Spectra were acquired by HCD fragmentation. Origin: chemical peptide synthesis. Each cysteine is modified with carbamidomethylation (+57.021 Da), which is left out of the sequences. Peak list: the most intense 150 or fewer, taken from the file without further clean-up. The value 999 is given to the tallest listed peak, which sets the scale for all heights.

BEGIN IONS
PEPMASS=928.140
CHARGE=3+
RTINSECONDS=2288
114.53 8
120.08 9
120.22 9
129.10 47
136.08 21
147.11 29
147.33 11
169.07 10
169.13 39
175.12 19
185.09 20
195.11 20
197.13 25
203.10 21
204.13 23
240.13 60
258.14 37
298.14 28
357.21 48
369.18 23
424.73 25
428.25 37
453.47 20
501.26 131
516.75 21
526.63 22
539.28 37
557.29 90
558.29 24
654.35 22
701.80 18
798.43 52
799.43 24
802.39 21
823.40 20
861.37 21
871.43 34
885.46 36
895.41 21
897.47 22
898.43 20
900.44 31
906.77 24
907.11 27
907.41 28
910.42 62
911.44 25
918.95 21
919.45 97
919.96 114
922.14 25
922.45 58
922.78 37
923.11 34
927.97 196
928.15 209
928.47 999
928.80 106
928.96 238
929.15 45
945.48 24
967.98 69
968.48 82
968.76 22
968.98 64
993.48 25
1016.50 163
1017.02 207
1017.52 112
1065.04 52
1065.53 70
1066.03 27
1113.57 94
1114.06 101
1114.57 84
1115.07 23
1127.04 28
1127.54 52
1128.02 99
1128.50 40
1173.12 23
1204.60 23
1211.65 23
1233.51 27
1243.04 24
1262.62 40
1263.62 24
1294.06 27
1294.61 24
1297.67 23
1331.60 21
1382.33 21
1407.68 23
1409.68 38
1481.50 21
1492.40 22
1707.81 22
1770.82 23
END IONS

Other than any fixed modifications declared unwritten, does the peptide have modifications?
None.

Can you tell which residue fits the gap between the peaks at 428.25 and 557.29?
The spacing comes out at 129.04. That corresponds to glutamate (E), residue mass 129.04.

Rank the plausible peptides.
EKVAEPPPPPPPHFSETFPSLPAEGK (confidence 99%)

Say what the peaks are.
y1 147.11, y2 204.13, y5 501.26, y8 798.43, y12 1262.62, y13 1409.68, y18²⁺ 967.98, y19²⁺ 1016.50, y20²⁺ 1065.04, y21²⁺ 1113.57, b2 258.14, b3 357.21, b4 428.25, b5 557.29, b6 654.35, b8²⁺ 424.73, b9 945.48, b17²⁺ 919.45, y1-H2O 129.10, y23-H2O²⁺ 1204.60, b2-H2O 240.13, b5-H2O 539.28, parent-H2O³⁺ 922.14, parent-NH3³⁺ 922.45, int(PS) 185.09, int(PP) 195.11, int(AEP) 298.14, F immonium 120.08, y8 iso1 799.43, y18²⁺ iso1 968.48, y18²⁺ iso2 968.98, y20²⁺ iso1 1065.53, y20²⁺ iso2 1066.03, y12 iso1 1263.62

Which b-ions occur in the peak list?
b2, b3, b4, b5, b6, b8, b9 and b17.

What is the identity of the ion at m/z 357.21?
Assignment for m/z 357.21: b3, i.e. the first 3 residues (EKV), charge 1+.

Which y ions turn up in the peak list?
y1, y2, y5, y8, y12, y13, y18, y19, y20 and y21.